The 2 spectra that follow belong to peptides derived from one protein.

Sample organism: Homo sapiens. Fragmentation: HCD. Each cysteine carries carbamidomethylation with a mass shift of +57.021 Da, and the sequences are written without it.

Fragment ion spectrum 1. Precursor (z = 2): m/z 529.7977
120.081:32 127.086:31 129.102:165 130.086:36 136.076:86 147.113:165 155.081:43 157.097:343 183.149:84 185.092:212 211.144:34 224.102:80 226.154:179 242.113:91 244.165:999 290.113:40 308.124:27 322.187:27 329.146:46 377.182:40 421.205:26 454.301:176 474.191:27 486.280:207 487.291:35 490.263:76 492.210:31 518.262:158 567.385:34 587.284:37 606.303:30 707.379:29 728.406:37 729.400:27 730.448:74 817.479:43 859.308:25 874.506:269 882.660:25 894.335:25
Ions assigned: 147.113 -> y(1) | 244.165 -> y(2) | 454.301 -> y(4) | 567.385 -> y(5) | 730.448 -> y(6) | 817.479 -> y(7) | 874.506 -> y(8) | 486.280 -> y(9)++ | 185.092 -> b(2) | 242.113 -> b(3) | 329.146 -> b(4) | 492.210 -> b(5) | 129.102 -> y(1)-H2O | 130.086 -> y(1)-NH3 | 226.154 -> y(2)-H2O | 224.102 -> b(3)-H2O | 587.284 -> b(6)-H2O | 157.097 -> a(2) | 127.086 -> internal-PG-CO | 155.081 -> internal-PG | 183.149 -> internal-LP-CO | 211.144 -> internal-LP | 290.113 -> internal-GSY-H2O | 308.124 -> internal-GSY | 421.205 -> internal-GSYL | 487.291 -> internal-YLPI | 518.262 -> internal-PGSYL | 136.076 -> Imm-Y
Suggested sequence: SPGSYLPIPK - high, 99%

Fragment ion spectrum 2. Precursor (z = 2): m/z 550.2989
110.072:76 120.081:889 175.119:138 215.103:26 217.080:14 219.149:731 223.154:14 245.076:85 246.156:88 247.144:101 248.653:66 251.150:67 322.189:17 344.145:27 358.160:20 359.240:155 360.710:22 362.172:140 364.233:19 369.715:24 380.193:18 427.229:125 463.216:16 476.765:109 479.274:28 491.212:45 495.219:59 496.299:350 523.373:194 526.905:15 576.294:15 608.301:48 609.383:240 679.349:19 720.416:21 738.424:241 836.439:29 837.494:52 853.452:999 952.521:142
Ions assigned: 175.119 -> y(1) | 246.156 -> y(2) | 359.240 -> y(3) | 496.299 -> y(4) | 248.653 -> y(4)++ | 609.383 -> y(5) | 738.424 -> y(6) | 369.715 -> y(6)++ | 853.452 -> y(7) | 427.229 -> y(7)++ | 952.521 -> y(8) | 476.765 -> y(8)++ | 247.144 -> b(2) | 362.172 -> b(3) | 491.212 -> b(4) | 479.274 -> y(4)-NH3 | 720.416 -> y(6)-H2O | 360.710 -> y(6)-H2O++ | 219.149 -> a(2) | 463.216 -> a(4) | 215.103 -> internal-VD | 217.080 -> internal-DE-CO | 223.154 -> internal-LH-CO | 245.076 -> internal-DE | 251.150 -> internal-LH | 322.189 -> internal-HLA | 344.145 -> internal-VDE | 358.160 -> internal-DEL | 364.233 -> internal-LHL | 380.193 -> internal-ELH | 495.219 -> internal-DELH | 110.072 -> Imm-H | 120.081 -> Imm-F
Suggested sequence: FVDELHLAR - high, 99%

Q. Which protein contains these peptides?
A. Netrin-G1 (NTNG1, Q9Y2I2).

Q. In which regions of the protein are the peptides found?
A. FVDELHLAR (275-283), SPGSYLPIPK (339-348).

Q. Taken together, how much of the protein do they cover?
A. Residues covered: 19; residues in the protein: 539; coverage: 4%.